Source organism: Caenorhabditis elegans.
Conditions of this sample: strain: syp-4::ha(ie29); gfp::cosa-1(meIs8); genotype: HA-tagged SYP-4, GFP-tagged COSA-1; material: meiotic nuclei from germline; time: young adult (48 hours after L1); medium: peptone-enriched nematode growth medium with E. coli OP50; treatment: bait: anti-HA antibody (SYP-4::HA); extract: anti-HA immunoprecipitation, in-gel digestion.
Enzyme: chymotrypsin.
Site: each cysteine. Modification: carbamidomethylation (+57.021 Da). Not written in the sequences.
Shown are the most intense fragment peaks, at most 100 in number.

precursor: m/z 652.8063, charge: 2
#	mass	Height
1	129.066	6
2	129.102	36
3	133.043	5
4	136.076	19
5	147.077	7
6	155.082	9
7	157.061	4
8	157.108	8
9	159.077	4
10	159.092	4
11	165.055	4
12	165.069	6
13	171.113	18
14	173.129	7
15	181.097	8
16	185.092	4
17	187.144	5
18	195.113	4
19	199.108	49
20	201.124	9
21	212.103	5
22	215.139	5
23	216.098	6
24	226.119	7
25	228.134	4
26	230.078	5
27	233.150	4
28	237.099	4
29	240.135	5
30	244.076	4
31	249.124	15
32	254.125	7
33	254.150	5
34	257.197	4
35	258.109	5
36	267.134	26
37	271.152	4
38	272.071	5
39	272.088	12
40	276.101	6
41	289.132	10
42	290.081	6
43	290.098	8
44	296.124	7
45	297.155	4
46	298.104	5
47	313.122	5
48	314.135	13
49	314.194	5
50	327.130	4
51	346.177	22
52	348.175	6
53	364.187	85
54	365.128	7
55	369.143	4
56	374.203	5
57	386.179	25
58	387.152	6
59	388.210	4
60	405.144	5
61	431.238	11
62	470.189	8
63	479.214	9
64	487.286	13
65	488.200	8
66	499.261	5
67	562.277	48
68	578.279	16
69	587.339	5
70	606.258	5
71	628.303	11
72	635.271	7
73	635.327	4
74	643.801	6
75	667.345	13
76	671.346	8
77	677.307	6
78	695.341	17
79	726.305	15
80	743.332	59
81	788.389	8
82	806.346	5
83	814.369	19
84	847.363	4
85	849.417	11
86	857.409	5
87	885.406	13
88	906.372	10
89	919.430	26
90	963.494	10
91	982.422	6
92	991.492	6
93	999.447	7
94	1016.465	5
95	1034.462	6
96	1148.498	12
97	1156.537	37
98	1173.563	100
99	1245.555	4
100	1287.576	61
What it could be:
* RNDLEDAANRM (99%)
Formula: C50H85N19O20S | Monoisotopic mass: 1303.5939 Da | Error: +3.2 ppm | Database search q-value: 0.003 | Observed mass: 1303.598 Da | Peptide ends: one end was not made by the enzyme | Residues whose order the peaks leave open: none
Marked peaks:
254.13: b2-17
258.11: int DAA
271.15: b2
289.13: y2-17
386.18: b3
387.15: int EDAA
499.26: b4
562.28: y5
578.28: b10^2+
628.30: b5
643.80: prec-18^2+
677.31: y6
726.31: b6-17
743.33: b6
806.35: y7
814.37: b7
857.41: a8
885.41: b8
919.43: y8
982.42: b9-17
999.45: b9
1034.46: y9
1148.50: y10